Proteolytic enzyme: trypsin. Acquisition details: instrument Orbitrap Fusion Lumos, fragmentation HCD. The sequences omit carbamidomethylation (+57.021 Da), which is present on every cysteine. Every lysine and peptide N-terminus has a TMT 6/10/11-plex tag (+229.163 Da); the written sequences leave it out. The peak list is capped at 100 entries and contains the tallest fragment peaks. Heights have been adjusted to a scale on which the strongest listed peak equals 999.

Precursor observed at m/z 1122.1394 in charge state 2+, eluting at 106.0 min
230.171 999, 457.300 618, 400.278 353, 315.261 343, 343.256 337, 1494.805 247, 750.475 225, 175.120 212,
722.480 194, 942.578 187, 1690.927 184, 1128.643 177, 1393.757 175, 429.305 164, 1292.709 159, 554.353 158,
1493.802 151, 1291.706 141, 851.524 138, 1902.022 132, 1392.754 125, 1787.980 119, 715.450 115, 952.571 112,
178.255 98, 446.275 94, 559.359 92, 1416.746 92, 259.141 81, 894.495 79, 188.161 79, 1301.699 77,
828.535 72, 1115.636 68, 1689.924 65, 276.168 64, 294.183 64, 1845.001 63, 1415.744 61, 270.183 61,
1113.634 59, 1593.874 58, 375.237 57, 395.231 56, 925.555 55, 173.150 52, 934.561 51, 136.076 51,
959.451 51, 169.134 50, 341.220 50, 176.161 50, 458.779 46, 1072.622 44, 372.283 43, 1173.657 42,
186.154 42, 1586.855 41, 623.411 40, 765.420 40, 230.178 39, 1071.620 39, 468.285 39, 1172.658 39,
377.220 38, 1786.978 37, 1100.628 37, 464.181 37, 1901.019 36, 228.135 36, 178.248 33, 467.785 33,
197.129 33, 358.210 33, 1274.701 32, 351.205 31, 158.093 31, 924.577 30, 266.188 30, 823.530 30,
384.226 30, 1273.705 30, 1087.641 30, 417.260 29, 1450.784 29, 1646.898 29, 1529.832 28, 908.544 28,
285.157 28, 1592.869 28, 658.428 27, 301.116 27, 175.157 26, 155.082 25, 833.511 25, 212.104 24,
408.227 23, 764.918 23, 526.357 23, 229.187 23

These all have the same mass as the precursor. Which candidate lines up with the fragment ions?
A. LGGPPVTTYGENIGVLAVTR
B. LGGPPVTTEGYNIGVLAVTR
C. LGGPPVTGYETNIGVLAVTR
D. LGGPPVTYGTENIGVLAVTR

A - LGGPPVTTYGENIGVLAVTR. b and y ions with a match: 29 for A, 25 for B, 26 for C and 25 for D.

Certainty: 99%
Interpreted peaks: [(136.08, "imm Y"), (155.08, "int. GP"), (158.09, "y1-NH3"), (169.13, "int. PV-CO"), (175.12, "y1"), (197.13, "int. PV"), (212.10, "int. GGP"), (228.14, "int. NI"), (230.17, "cleaved tag"), (259.14, "y2-NH3"), (270.18, "int. IGV"), (276.17, "y2"), (285.16, "int. NIG"), (294.18, "int. PPV"), (301.12, "int. GEN"), (315.26, "a1"), (341.22, "int. GVLA"), (343.26, "b1"), (351.21, "int. GPPV"), (358.21, "y3-NH3"), (372.28, "a2"), (375.24, "y3"), (384.23, "int. NIGV"), (395.23, "int. PPVT"), (400.28, "b2"), (429.31, "a3"), (446.28, "y4"), (457.30, "b3"), (464.18, "int. YGEN"), (526.36, "a4"), (554.35, "b4"), (559.36, "y5"), (658.43, "y6"), (715.45, "y7"), (722.48, "a6"), (750.48, "b6"), (823.53, "a7"), (828.54, "y8"), (833.51, "b7-H2O"), (851.52, "b7"), (924.58, "a8"), (925.56, "y9-NH3"), (934.56, "b8-H2O"), (942.58, "y9"), (952.57, "b8"), (1071.62, "y10"), (1072.62, "y10 iso1"), (1087.64, "a9"), (1113.63, "prec-NH3(2+)"), (1115.64, "b9"), (1128.64, "y11"), (1172.66, "b10"), (1173.66, "b10 iso1"), (1273.71, "y12-H2O"), (1274.70, "y12-H2O iso1"), (1291.71, "y12"), (1292.71, "y12 iso1"), (1301.70, "b11"), (1392.75, "y13"), (1393.76, "y13 iso1"), (1415.74, "b12"), (1416.75, "b12 iso1"), (1493.80, "y14"), (1494.81, "y14 iso1"), (1592.87, "y15"), (1689.92, "y16"), (1786.98, "y17"), (1901.02, "y19")]